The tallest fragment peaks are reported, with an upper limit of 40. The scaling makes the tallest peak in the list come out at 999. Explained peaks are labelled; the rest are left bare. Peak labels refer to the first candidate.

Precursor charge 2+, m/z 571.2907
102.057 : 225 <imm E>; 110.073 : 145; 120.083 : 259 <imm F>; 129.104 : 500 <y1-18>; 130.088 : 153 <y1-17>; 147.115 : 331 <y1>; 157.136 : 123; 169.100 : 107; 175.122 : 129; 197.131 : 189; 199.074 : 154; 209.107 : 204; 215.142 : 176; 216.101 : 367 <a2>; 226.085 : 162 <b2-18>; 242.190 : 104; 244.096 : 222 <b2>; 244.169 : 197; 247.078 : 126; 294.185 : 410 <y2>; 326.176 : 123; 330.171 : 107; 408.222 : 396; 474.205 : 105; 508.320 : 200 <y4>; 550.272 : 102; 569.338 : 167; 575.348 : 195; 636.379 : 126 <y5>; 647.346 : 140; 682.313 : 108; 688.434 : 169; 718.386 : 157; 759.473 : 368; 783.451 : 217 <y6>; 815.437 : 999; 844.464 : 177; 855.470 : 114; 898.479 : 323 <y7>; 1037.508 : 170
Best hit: NEDFQTIFK, probability 99%
Modified residues: none | Chemical formula: C52H76N12O17 | Calculated monoisotopic mass: 1140.5451 Da | Precursor error: +19.0 ppm | Explained intensity: 40% | Observed mass: 1140.567 Da | Stretches of unproven order: N1-E2, T6-I7
Probably co-isolated: IKTPTGQEVALSELVK (3+, m/z 571.67): 242.190 is b2, 575.348 is y5, 688.434 is y6, 759.473 is y7, 855.470 is b8

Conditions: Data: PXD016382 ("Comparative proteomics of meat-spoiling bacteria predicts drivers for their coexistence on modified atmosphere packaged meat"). The sample: material: bacterial cells; medium: meat simulation medium; time: exponential growth phase. The peptides result from digestion with trypsin. MS instrument: Q Exactive HF-X | fragmentation: HCD.